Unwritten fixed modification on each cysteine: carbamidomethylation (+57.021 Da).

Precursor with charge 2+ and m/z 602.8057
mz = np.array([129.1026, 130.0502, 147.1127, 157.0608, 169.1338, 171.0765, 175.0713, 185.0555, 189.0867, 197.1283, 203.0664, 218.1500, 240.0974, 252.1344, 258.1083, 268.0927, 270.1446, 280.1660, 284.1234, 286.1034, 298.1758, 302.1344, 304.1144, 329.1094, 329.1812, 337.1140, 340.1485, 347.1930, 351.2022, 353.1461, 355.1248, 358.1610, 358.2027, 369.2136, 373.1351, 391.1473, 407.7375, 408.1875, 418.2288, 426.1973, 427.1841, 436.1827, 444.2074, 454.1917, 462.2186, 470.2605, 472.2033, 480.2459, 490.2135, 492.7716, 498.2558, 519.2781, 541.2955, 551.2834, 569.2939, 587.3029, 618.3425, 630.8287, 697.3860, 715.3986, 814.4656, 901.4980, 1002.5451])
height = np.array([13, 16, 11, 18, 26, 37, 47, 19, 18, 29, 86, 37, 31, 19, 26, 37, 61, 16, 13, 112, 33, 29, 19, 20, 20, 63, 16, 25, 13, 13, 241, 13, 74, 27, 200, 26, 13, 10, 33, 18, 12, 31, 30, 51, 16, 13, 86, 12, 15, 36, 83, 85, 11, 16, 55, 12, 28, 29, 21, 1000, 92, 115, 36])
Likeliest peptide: DSTSVPVTAEAK
Chance of being right: 0.99
Lower-ranked matches: -
Modifications: none | Elemental formula: C50H85N13O21 | Matched intensity: 76% | Source protein: Zinc finger protein 416 (ZNF416, Q9BWM5) | Observed mass: 1203.597 Da | Order not fixed by the main ion series: D1-S2
Matched peaks: y7 715.3986 | b4-H2O 373.1351 | y9 901.4980 | b3-H2O 286.1034 | y8 814.4656 | b2 203.0664 | b5-H2O 472.2033 | y5 519.2781 | int(PVTAE) 498.2558 | y7(2+) 358.2027 | int(PVTAEA) 569.2939 | a2 175.0713 | int(ST-H2O) 171.0765 | y2 218.1500 | y10-H2O(2+) 492.7716 | y10 1002.5451 | y4 418.2288 | int(PVT) 298.1758 | int(TAE) 302.1344 | int(VP) 197.1283 | y6 618.3425 | int(PVTA) 369.2136 | b4 391.1473 | int(VP-CO) 169.1338 | y3 347.1930 | y7-H2O 697.3860 | y3-H2O 329.1812 | b3 304.1144 | b2-H2O 185.0555 | int(ST) 189.0867 | a5 462.2186 | int(PVT-H2O) 280.1660 | b5 490.2135 | y1-H2O 129.1026 | int(TAE-H2O) 284.1234 | y8(2+) 407.7375 | y1 147.1127

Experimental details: The sample was obtained from Homo sapiens. The digest was prepared with trypsin. Dissociation method: HCD.